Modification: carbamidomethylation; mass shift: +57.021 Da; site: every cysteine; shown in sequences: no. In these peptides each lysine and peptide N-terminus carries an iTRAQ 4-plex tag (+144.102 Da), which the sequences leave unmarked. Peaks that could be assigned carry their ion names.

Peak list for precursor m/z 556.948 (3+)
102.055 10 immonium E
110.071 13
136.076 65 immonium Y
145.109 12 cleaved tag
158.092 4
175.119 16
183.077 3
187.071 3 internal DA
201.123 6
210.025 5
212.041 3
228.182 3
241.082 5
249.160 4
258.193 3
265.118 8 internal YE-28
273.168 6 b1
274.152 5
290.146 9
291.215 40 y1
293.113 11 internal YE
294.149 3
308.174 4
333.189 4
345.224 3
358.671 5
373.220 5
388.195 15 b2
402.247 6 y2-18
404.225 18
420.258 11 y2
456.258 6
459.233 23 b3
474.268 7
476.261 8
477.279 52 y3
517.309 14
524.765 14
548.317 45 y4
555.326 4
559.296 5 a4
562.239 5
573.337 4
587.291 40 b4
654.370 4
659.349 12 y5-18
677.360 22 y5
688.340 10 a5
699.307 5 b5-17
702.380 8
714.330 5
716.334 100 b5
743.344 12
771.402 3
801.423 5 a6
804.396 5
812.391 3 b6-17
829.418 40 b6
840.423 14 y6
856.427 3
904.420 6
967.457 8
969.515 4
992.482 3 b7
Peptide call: QDAQELYEAGEK
Probability correct: 0.99
Mods: only the fixed ones
Calculated monoisotopic mass: 1667.8246 Da
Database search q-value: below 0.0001
Protein's organism: Mus musculus
Observed mass: 1667.822 Da

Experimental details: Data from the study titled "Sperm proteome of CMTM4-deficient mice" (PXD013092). The sample material stems from Mus musculus. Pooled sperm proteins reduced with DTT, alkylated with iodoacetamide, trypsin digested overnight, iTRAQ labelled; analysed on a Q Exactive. Conditions of this sample: material: sperm; itraq mix: Cmtm4 knockout and wild type. The protease here was trypsin. Instrument: Q Exactive.